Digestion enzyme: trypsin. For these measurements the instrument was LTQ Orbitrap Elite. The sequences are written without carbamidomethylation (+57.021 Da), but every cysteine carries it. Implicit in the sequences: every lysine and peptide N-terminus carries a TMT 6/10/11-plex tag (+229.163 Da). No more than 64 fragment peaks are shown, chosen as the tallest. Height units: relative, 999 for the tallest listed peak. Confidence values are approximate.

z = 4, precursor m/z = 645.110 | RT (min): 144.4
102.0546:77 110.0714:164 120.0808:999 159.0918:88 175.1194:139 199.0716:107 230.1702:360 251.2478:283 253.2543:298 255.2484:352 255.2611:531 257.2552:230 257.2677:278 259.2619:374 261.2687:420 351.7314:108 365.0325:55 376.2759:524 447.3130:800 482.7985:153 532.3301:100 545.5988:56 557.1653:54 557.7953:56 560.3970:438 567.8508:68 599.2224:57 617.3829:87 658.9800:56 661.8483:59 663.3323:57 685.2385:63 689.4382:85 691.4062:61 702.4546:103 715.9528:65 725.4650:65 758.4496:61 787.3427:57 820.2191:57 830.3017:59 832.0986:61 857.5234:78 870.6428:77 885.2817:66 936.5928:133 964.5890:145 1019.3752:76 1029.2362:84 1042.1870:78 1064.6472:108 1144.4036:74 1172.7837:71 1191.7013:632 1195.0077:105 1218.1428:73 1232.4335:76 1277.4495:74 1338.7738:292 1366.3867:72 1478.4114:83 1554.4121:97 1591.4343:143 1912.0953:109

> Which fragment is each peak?
| m/z | ion |
|---|---|
| 102.0546 | imm. E |
| 120.0808 | imm. F |
| 230.1702 | cleaved tag |
| 351.7314 | b2^2 |
| 376.2759 | y1 |
| 447.3130 | y2 |
| 482.7985 | b4^2 |
| 532.3301 | b5^2 |
| 560.3970 | y3 |
| 567.8508 | b6^2 |
| 689.4382 | y4 |
| 702.4546 | b2 |
| 936.5928 | a4 |
| 964.5890 | b4 |
| 1191.7013 | b7 |
| 1338.7738 | b8 |

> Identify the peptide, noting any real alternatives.
KDYVVAGFFSDGGSELAK [99%]

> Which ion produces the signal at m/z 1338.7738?
The signal at m/z 1338.7738 is annotated b8: the first 8 residues (KDYVVAGF), charge 1+.

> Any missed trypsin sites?
No cut occurred after K1, so the count is 1.

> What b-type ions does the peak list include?
b2, b4, b5, b6, b7 and b8.

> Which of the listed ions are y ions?
y1, y2, y3 and y4.